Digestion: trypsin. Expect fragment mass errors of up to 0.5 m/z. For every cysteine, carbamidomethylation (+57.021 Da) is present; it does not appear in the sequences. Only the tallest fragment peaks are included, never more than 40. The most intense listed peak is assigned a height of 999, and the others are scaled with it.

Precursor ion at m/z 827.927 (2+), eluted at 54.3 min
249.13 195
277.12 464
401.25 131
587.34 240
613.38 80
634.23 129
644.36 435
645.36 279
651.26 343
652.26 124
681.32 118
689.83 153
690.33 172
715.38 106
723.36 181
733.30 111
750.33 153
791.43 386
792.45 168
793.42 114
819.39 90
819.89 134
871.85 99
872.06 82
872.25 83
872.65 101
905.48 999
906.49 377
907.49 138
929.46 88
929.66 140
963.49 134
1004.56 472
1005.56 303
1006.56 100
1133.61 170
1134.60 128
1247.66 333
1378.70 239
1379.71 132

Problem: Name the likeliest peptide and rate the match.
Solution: YIMNEVNFGWLIR (confidence 99%)

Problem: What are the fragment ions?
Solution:
401.25  y3 +LIR
587.34  y4 +W
644.36  y5 +G
791.43  y6 +F
905.48  y7 +N
1004.56  y8 +V
1133.61  y9 +E
1247.66  y10 +N
1378.70  y11 +M
690.33  y11²⁺
277.12  b2 +YI
651.26  b5 +MNE
750.33  b6 +V
634.23  b5-NH3
733.30  b6-NH3
249.13  a2
819.89  p-NH3²⁺
652.26  b5 iso1
792.45  y6 iso1
906.49  y7 iso1
1005.56  y8 iso1
1134.60  y9 iso1
1379.71  y11 iso1

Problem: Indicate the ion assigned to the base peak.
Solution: That's y7 at m/z 905.48, in other words the last 7 residues (NFGWLIR), charge 1+.

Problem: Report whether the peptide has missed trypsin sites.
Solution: None present.